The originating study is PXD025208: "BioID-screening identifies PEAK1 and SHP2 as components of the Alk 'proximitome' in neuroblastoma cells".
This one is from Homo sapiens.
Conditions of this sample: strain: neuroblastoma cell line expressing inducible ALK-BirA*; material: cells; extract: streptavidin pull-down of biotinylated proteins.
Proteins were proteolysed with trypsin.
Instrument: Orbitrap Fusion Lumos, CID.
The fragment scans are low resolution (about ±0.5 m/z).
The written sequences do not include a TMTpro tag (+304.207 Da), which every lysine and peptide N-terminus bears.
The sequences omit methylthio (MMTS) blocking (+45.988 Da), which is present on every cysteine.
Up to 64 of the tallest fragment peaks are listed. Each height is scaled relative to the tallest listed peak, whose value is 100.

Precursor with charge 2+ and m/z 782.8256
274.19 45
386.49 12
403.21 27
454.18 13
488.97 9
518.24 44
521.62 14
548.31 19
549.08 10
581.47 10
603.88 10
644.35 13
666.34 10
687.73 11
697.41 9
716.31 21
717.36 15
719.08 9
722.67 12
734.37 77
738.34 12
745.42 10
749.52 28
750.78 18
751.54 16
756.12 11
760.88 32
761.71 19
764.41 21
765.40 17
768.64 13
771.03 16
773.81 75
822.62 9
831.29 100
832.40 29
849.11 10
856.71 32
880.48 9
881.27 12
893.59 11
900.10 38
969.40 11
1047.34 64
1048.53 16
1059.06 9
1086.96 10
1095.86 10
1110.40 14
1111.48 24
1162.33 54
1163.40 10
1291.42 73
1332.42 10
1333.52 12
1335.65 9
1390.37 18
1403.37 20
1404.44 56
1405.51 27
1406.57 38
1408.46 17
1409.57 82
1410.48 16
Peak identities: 274.19 [y2 +VR], 403.21 [y3 +E], 518.24 [y4 +D], 734.37 [y6 +TD], 1111.48 [y9 +MMD], 454.18 [b1 +C], 716.31 [b3 +MM], 831.29 [b4 +D], 1047.34 [b6 +TD], 1162.33 [b7 +D], 1291.42 [b8 +E], 1390.37 [b9 +V], 773.81 [parent-H2O++], 832.40 [b4 M+1], 1048.53 [b6 M+1], 1163.40 [b7 M+1]
Putative peptide: CMMDTDDEVR (confidence 0.99)
Modified residues: only the fixed ones; Formula: C54[13C]7H102N14[15N]2O23S4; Calculated mass: 1563.6362 Da; Precursor mass error: +0.3 ppm; Bond coverage: 7 of 9; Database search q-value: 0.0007; Source protein: Coatomer subunit gamma-2 (COPG2, Q9UBF2); Organism: Homo sapiens; Observed mass: 1563.637 Da; Stretches of unproven order: T5-D6